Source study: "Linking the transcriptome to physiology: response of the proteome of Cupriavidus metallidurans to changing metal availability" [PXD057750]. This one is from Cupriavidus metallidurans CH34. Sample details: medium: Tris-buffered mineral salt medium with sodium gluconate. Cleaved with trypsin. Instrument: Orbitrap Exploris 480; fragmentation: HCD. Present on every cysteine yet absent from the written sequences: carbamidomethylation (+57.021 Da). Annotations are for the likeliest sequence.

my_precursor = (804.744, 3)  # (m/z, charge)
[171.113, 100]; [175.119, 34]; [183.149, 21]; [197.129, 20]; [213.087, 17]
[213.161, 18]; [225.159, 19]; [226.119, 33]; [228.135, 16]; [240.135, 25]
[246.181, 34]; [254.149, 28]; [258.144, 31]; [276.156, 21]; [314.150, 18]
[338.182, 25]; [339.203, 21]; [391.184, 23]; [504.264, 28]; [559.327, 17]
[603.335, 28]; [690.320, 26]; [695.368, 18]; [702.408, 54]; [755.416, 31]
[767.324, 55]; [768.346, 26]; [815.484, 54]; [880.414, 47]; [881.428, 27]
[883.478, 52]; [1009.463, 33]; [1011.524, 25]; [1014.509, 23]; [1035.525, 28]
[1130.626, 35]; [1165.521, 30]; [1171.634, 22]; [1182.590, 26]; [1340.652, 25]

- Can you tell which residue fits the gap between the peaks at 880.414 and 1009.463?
  The gap is 129.049, which matches glutamate (E), residue mass 129.043.

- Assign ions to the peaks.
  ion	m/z
b2	171.11
int(IV)	213.16
y2-H2O	258.14
y2	276.16
y3	391.18
y4	504.26
y5	603.34
b14-H2O++	690.32
y6	702.41
b8	767.32
y7	815.48
b9	880.41
b10	1009.46
b20++	1011.52
y10	1130.63
b12-H2O	1165.52

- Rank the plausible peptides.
  1. VAEHGSGELESSVDSLIVVLN(deam)EK	very high, 99%